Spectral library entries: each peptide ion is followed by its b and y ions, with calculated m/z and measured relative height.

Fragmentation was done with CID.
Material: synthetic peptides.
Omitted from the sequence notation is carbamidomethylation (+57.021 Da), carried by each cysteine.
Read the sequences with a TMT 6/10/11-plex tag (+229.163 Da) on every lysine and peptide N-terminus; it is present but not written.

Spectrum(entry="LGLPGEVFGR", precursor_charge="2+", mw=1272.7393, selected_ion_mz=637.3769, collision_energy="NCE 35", mz=np.array([343.254, 379.209, 400.276, 478.277, 513.360, 607.320, 664.341, 667.434, 761.394, 796.477, 874.478, 895.545, 931.500, 1042.613, 1099.635]), height=np.array([16, 2, 35, 41, 65, 2, 3, 3, 100, 48, 7, 26, 60, 10, 10]), annotation=["b1", "y3", "b2", "y4", "b3", "y5", "y6", "b5", "y7", "b6", "y8", "b7", "y9", "b8", "b9"])

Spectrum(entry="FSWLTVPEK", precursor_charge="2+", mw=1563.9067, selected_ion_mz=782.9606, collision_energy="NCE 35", mz=np.array([376.276, 377.239, 464.271, 505.318, 602.371, 650.350, 701.440, 763.434, 802.487, 864.482, 915.571, 963.550, 1101.651, 1188.683, 1189.646]), height=np.array([22, 8, 10, 2, 100, 20, 19, 29, 23, 33, 19, 37, 8, 13, 7]), annotation=["y1", "b1", "b2", "y2", "y3", "b3", "y4", "b4", "y5", "b5", "y6", "b6", "y7", "y8", "b8"])

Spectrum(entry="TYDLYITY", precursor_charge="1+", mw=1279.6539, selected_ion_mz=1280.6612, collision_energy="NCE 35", mz=np.array([494.281, 609.308, 722.392, 885.456, 998.540, 1099.587]), height=np.array([3, 51, 34, 97, 100, 48]), annotation=["b2", "b3", "b4", "b5", "b6", "b7"])

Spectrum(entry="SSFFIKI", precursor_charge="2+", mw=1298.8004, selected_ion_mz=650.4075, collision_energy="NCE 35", mz=np.array([317.202, 404.234, 489.360, 551.303, 584.860, 602.444, 698.371, 749.512, 811.455, 896.581, 983.613]), height=np.array([9, 9, 29, 15, 100, 22, 22, 20, 18, 14, 17]), annotation=["b1", "b2", "y2", "b3", "b6^2", "y3", "b4", "y4", "b5", "y5", "y6"])

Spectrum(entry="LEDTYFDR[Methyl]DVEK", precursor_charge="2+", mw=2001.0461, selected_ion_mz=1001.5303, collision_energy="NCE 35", mz=np.array([343.254, 376.276, 472.297, 505.318, 587.324, 604.387, 642.327, 657.848, 688.371, 699.841, 708.372, 719.414, 749.375, 765.885, 813.896, 830.407, 851.435, 889.530, 1113.530, 1151.626, 1283.647, 1314.689, 1398.674, 1415.737, 1497.742, 1530.764, 1626.785, 1659.806]), height=np.array([5, 17, 12, 7, 53, 41, 1, 1, 6, 16, 100, 17, 3, 24, 15, 4, 8, 80, 83, 5, 5, 5, 39, 41, 3, 6, 16, 4]), annotation=["b1", "y1", "b2", "y2", "b3", "y3", "b8^2", "y8^2", "b4", "b9^2", "y9^2", "y4", "b10^2", "y10^2", "b11^2", "y11^2", "b5", "y5", "b7", "y7", "b8", "y8", "b9", "y9", "b10", "y10", "b11", "y11"])

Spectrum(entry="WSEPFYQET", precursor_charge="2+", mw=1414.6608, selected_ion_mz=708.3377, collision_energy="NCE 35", mz=np.array([249.108, 377.167, 416.250, 503.282, 540.230, 632.324, 687.298, 784.351, 876.445, 913.394, 1000.426, 1039.509, 1167.567]), height=np.array([10, 21, 7, 3, 17, 100, 14, 76, 45, 3, 7, 79, 52]), annotation=["y2", "y3", "b1", "b2", "y4", "b3", "y5", "y6", "b5", "y7", "y8", "b6", "b7"])

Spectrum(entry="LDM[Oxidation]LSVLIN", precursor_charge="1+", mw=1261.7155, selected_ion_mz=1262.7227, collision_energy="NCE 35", mz=np.array([458.281, 605.317, 718.401, 805.433, 904.501, 1017.585, 1130.669]), height=np.array([11, 2, 6, 10, 28, 54, 100]), annotation=["b2", "b3", "b4", "b5", "b6", "b7", "b8"])